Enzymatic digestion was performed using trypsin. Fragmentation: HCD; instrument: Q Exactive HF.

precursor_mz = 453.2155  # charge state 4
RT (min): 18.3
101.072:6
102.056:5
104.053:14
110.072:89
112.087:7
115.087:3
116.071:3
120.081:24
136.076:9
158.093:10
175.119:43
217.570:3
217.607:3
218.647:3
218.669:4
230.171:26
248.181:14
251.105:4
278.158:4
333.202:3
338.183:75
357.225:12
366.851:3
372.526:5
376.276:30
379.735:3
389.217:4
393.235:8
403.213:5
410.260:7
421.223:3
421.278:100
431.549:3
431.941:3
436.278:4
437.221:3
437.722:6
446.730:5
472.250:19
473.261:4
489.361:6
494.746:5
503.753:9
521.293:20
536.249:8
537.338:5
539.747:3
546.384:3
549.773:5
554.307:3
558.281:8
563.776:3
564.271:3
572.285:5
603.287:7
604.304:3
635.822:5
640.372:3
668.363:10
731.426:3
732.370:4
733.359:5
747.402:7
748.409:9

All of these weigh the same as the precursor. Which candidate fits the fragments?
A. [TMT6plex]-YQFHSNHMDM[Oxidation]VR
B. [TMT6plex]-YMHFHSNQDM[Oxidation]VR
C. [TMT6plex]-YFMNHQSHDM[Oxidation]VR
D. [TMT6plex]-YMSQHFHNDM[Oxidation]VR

The answer is [TMT6plex]-YQFHSNHMDM[Oxidation]VR, option A. Matches (b and y ions) = 10 for A, 4 for B, 4 for C and 4 for D.

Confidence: 0.98
Fragment annotation: imm Q = 101.072 | imm M = 104.053 | imm H = 110.072 | imm R-NH3 = 112.087 | imm F = 120.081 | imm Y = 136.076 | y1-NH3 = 158.093 | y1 = 175.119 | cleaved tag = 230.171 | y3-CH4SO = 357.225 | b1 = 393.235 | b4++ = 403.213 | y3 = 421.223 | b5-H2O++ = 437.722 | b5++ = 446.730 | y4-CH4SO = 472.250 | b6-H2O++ = 494.746 | b6++ = 503.753 | b2 = 521.293 | y4 = 536.249 | b7++ = 572.285 | a3 = 640.372 | b3 = 668.363